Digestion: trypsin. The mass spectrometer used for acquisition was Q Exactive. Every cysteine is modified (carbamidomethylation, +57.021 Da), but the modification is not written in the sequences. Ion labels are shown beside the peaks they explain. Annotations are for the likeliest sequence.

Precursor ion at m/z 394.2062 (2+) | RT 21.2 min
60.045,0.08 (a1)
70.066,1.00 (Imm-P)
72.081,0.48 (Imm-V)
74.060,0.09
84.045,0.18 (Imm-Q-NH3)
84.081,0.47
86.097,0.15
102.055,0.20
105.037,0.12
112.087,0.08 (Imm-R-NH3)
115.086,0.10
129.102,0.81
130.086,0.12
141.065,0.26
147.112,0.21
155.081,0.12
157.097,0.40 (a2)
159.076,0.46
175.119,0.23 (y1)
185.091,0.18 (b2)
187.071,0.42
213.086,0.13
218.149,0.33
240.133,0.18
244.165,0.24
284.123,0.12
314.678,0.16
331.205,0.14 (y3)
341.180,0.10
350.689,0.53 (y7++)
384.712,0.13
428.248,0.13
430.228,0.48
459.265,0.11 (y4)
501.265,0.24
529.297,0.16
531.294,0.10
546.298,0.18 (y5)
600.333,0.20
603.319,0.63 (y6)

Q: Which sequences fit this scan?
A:
* SPGSQGVR, 99%

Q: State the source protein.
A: NADH dehydrogenase [ubiquinone] 1 alpha subcomplex subunit 2 (NDUFA2, H9EV74, Macaca mulatta), residues 27 to 34; the same sequence is also encoded elsewhere (other genes: 1).